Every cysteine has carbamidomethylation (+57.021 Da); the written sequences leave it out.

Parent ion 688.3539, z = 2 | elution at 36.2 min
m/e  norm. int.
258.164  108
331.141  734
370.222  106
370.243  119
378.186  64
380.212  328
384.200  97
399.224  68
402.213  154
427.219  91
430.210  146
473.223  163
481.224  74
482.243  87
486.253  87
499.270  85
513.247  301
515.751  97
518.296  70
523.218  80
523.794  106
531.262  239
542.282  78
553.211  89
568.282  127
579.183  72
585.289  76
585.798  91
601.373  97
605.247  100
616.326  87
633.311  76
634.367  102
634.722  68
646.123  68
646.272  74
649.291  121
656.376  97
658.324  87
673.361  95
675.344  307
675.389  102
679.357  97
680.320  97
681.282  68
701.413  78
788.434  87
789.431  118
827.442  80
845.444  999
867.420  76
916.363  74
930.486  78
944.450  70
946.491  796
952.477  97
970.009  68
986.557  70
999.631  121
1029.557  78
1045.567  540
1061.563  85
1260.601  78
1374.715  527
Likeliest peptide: SGWVTGLDANSIR
Match confidence: 99%
Modifications: none; Explained intensity: 47%; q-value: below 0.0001; Protein match: Hypothetical peptidase (BruAb1_1746, Q57BC0); Position in protein: 357-369; Taxon: Brucella abortus
What each peak is:
675.344	y6
788.434	y7
845.444	y8
946.491	y9
1045.567	y10
616.326	y11 2+
331.141	b3
430.210	b4
531.262	b5
658.324	y6-NH3
827.442	y8-H2O
513.247	b5-H2O
402.213	a4
679.357	precursor-H2O 2+

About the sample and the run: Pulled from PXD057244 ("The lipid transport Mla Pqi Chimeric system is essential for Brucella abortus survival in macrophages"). The material is from Brucella abortus. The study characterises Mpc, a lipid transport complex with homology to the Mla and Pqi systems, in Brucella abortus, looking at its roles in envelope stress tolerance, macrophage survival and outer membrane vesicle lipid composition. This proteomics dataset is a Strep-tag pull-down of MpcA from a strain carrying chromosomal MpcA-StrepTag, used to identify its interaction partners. Proteins were proteolysed with trypsin. MS/MS acquired on timsTOF Pro.